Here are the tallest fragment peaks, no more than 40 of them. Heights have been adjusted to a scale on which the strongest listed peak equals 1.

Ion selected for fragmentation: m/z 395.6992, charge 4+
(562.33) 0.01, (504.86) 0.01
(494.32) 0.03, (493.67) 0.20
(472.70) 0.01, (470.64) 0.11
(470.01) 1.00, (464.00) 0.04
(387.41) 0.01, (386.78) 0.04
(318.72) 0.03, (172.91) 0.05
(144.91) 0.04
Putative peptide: EVEVDRSETSTSLK
Estimated confidence: tentative
Also possible: none close
Precursor neutral mass: 1578.768 Da
Interpreted peaks: {"y6++": 318.72, "b8-H2O++": 464.00}

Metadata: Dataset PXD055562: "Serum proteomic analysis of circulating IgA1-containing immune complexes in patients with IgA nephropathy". Species: Homo sapiens. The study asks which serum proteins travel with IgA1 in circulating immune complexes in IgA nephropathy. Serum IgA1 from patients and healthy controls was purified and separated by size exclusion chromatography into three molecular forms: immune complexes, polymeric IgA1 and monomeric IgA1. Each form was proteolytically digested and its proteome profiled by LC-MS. Proteins were subjected to digestion with trypsin. Acquired on LTQ Orbitrap Velos. Fragments were measured at unit resolution, so match them within 0.5 m/z.